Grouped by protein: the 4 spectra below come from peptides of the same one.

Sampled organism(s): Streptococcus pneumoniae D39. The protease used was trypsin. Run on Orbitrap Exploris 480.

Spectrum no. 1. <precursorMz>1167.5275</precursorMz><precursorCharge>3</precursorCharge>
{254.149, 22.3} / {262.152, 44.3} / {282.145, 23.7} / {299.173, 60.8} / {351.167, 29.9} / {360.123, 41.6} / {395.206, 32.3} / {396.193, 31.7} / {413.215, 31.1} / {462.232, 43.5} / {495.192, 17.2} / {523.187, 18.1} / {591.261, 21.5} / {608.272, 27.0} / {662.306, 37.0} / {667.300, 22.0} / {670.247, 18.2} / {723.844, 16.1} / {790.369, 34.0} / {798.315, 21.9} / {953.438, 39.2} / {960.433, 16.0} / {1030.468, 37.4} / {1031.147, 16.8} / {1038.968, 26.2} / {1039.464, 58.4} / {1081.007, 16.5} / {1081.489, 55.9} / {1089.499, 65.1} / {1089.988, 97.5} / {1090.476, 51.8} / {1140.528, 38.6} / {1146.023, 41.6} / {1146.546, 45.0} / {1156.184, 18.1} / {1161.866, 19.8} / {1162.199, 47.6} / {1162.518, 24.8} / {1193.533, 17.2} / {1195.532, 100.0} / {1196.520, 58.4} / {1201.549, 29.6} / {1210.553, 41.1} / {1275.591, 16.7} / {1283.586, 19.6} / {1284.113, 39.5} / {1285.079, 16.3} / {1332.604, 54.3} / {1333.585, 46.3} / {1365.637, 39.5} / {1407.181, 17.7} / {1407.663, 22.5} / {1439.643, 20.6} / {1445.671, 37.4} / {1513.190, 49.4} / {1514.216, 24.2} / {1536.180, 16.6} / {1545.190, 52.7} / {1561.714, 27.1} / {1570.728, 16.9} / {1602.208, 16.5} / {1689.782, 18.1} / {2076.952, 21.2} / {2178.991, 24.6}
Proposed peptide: QGINPDM[+15.9949]YFQITGTTQEDLHNQYQAEAESR (0.99)
Peak assignments:
m/z 262.152: y2+
m/z 462.232: y4+
m/z 591.261: y5+
m/z 662.306: y6+
m/z 790.369: y7+
m/z 953.438: y8+
m/z 1081.489: y9+
m/z 1195.532: y10+
m/z 1332.604: y11+
m/z 1445.671: y12+
m/z 2076.952: y18+
m/z 1038.968: y18++
m/z 1089.499: y19++
m/z 1146.023: y20++
m/z 1283.586: y22++
m/z 299.173: b3+
m/z 413.215: b4+
m/z 1210.553: b21++
m/z 1030.468: y18-NH3++
m/z 1536.180: y26-NH3++
m/z 282.145: b3-NH3+
m/z 395.206: b4-H2O+
m/z 396.193: b4-NH3+
m/z 608.272: b6-NH3+
m/z 1201.549: b21-H2O++
m/z 1161.866: precursor-NH3+++
m/z 360.123: int PDM[+15.9949]
m/z 523.187: int PDM[+15.9949]Y
m/z 798.315: int PDM[+15.9949]YFQ
m/z 1039.464: y18++ 13C
m/z 1162.199: precursor-NH3+++ 13C

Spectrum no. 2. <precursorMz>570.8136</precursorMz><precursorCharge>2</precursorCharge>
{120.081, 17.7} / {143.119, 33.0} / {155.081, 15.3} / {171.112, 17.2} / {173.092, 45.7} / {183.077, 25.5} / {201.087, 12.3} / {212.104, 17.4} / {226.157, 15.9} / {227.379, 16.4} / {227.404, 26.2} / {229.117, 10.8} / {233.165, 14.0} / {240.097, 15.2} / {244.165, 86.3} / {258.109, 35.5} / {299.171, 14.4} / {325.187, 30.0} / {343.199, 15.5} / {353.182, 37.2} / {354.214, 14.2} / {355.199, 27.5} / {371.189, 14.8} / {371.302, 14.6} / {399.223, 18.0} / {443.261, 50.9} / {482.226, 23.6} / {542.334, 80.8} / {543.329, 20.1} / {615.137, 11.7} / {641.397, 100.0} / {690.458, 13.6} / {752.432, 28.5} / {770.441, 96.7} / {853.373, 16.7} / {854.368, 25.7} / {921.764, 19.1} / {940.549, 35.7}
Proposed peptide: EAGLEVVAQPK (0.99)
Peak assignments:
m/z 244.165: y2+
m/z 443.261: y4+
m/z 542.334: y5+
m/z 641.397: y6+
m/z 770.441: y7+
m/z 940.549: y9+
m/z 201.087: b2+
m/z 258.109: b3+
m/z 371.189: b4+
m/z 226.157: y2-H2O+
m/z 354.214: y3-H2O+
m/z 355.199: y3-NH3+
m/z 752.432: y7-H2O+
m/z 183.077: b2-H2O+
m/z 240.097: b3-H2O+
m/z 353.182: b4-H2O+
m/z 482.226: b5-H2O+
m/z 173.092: a2+
m/z 343.199: a4+
m/z 143.119: int GL-CO
m/z 171.112: int GL
m/z 229.117: int EV
m/z 299.171: int VAQ
m/z 399.223: int GLEV

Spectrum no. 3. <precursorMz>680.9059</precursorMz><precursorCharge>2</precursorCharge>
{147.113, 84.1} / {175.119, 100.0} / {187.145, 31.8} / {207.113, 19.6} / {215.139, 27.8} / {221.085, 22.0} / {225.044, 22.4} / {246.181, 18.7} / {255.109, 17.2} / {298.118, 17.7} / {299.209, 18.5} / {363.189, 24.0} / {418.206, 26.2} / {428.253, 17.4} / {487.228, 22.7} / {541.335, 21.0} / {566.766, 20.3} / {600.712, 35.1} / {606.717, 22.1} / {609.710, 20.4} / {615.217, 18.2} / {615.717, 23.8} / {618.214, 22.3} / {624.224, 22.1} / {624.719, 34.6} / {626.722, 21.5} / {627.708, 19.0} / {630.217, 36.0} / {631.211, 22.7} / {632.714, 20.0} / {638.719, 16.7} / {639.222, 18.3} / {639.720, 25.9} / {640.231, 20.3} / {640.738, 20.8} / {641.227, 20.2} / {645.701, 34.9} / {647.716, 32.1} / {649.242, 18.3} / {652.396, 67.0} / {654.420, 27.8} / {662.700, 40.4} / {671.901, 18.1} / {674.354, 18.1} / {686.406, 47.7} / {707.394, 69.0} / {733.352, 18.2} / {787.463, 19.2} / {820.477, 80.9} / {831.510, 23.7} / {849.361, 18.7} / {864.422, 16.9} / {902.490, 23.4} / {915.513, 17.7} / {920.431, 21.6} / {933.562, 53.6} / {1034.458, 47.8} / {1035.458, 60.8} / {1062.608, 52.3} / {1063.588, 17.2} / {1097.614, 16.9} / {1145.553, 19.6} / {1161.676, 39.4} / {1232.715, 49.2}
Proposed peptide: KAVELITSTATVK (0.99)
Peak assignments:
m/z 147.113: y1+
m/z 246.181: y2+
m/z 707.394: y7+
m/z 820.477: y8+
m/z 933.562: y9+
m/z 1062.608: y10+
m/z 1161.676: y11+
m/z 1232.715: y12+
m/z 299.209: b3+
m/z 428.253: b4+
m/z 541.335: b5+
m/z 654.420: b6+
m/z 1097.614: b11-H2O+
m/z 671.901: precursor-H2O++

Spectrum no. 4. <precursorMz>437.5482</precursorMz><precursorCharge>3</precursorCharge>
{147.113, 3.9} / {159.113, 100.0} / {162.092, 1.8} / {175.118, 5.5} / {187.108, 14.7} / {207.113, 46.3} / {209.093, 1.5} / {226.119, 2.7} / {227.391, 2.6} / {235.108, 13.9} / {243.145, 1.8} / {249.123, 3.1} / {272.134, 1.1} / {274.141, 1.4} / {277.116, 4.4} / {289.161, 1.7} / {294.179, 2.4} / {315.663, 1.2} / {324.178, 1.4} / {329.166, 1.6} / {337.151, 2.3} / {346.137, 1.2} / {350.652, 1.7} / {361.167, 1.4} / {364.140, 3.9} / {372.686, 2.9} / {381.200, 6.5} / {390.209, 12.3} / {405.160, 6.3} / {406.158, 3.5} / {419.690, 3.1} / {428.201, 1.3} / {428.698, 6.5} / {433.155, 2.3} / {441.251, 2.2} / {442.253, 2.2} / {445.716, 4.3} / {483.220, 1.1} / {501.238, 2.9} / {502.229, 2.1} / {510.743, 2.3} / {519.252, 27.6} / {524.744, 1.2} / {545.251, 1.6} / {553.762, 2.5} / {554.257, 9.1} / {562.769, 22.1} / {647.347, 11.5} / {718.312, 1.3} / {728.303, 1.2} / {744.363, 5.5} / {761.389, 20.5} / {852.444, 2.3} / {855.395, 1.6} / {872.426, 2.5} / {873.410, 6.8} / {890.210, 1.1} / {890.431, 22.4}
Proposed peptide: SVSFENKETNR (0.99)
Peak assignments:
m/z 175.118: y1+
m/z 289.161: y2+
m/z 390.209: y3+
m/z 519.252: y4+
m/z 647.347: y5+
m/z 324.178: y5++
m/z 761.389: y6+
m/z 381.200: y6++
m/z 890.431: y7+
m/z 445.716: y7++
m/z 562.769: y9++
m/z 187.108: b2+
m/z 274.141: b3+
m/z 272.134: y2-NH3+
m/z 501.238: y4-H2O+
m/z 502.229: y4-NH3+
m/z 315.663: y5-NH3++
m/z 744.363: y6-NH3+
m/z 372.686: y6-NH3++
m/z 872.426: y7-H2O+
m/z 873.410: y7-NH3+
m/z 510.743: y8-NH3++
m/z 553.762: y9-H2O++
m/z 554.257: y9-NH3++
m/z 159.113: a2+
m/z 207.113: int SF-CO
m/z 235.108: int SF
m/z 243.145: int NK
m/z 249.123: int FE-CO
m/z 277.116: int FE

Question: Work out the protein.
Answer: Trigger factor (tig, Q04M73).

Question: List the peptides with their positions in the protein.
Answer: SVSFENKETNR (2-12), EAGLEVVAQPK (82-92), QGINPDMYFQITGTTQEDLHNQYQAEAESR (328-357), KAVELITSTATVK (415-427).

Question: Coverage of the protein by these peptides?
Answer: The coverage comes to 65 of 427 residues, or 15%.